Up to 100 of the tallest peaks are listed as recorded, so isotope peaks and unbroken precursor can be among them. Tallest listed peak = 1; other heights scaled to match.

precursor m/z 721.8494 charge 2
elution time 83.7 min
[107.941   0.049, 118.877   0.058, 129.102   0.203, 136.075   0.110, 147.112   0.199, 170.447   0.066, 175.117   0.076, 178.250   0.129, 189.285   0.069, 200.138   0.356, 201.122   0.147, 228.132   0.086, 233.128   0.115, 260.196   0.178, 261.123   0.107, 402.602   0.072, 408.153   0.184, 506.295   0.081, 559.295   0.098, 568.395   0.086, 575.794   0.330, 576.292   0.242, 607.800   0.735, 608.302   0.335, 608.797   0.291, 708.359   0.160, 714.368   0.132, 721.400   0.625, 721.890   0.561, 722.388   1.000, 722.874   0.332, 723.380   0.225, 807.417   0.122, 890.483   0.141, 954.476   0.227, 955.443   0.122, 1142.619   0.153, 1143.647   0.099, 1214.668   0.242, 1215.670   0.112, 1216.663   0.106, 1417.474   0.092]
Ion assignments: 147.112 (y1), 260.196 (y2), 506.295 (y4), 708.359 (y6), 807.417 (y7), 954.476 (y8), 607.800 (y10^2), 129.102 (y1-H2O), 575.794 (y10-CH4SO^2), 201.122 (a2), 136.075 (imm(Y)), 576.292 (y10-CH4SO^2 M+1), 608.302 (y10^2 M+1)
What it could be:
1) DIPYM(ox)VSDVM(ox)LK (0.99)
Chemical formula: C63H103N13O21S2
Mass error: +0.7 ppm
Explained intensity: 35%
Order taken from the database: D1-I2, P3-Y4, S7-D8, V9-M10

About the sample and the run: Sample conditions: organism: Saccharomyces cerevisiae. Proteins were cut into peptides with trypsin. Which fragmentation method? HCD.